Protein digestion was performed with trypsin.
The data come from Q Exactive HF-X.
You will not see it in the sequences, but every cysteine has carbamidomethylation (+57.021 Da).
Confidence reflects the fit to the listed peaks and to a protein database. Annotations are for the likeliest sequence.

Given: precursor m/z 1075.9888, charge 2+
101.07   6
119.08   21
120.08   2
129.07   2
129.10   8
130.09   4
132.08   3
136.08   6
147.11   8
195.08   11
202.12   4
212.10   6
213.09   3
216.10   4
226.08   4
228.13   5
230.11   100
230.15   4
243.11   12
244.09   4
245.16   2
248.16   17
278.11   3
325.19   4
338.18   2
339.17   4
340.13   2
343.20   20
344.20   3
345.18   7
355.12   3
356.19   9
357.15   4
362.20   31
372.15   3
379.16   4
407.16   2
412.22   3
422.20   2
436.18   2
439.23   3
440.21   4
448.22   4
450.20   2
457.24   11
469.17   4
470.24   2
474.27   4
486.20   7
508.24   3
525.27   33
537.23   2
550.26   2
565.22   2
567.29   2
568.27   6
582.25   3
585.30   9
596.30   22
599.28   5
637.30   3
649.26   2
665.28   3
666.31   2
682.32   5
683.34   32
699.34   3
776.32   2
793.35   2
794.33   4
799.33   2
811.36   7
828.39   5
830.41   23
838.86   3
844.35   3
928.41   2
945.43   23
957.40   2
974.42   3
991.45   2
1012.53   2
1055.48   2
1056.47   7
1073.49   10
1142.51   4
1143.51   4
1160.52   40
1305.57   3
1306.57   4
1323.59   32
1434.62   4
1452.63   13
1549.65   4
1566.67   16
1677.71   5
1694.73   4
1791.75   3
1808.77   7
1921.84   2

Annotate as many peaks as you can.
imm Q	101.07
imm F	120.08
y1-H2O	129.10
y1-NH3	130.09
imm Y	136.08
y1	147.11
a2	202.12
b2-H2O	212.10
b2-NH3	213.09
int SQ	216.10
int NE-H2O	226.08
int LN	228.13
b2	230.11
y2-H2O	230.15
int NQ	243.11
int NE	244.09
y2	248.16
int YN	278.11
b3-H2O	325.19
b3	343.20
y3-H2O	344.20
y3-NH3	345.18
int QLN	356.19
int NQN	357.15
y3	362.20
int QNE	372.15
int YSQ	379.16
int NEY	407.16
int SAYN	436.18
b4-H2O	439.23
b4-NH3	440.21
int AYNT	450.20
b4	457.24
int LNQN	470.24
int NQNE	486.20
y4-NH3	508.24
y4	525.27
b5-H2O	567.29
b5-NH3	568.27
b5	585.30
y5	596.30
y6-NH3	666.31
b6-NH3	682.32
y6	683.34
b6	699.34
b7-NH3	811.36
b7	828.39
y7	830.41
y14-H2O(2+)	838.86
y8	945.43
b8-NH3	974.42
b8	991.45
y9-H2O	1055.48
y9-NH3	1056.47
y9	1073.49
y10-H2O	1142.51
y10-NH3	1143.51
y10	1160.52
y11-H2O	1305.57
y11-NH3	1306.57
y11	1323.59
y12-H2O	1434.62
y12	1452.63
y13-NH3	1549.65
y13	1566.67
y14-NH3	1677.71
y14	1694.73
y15-NH3	1791.75
y15	1808.77
y16	1921.84

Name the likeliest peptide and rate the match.
1) TQLNQNEYSQDFSAYNTK - 0.99

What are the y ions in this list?
y1, y2, y3, y4, y5, y6, y7, y8, y9, y10, y11, y12, y13, y14, y15 and y16.

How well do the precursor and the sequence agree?
We calculate m/z 1075.9849, so the error is +3.6 ppm.

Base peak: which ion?
The signal at m/z 230.11 corresponds to b2, namely the first 2 residues (TQ), charge 1+.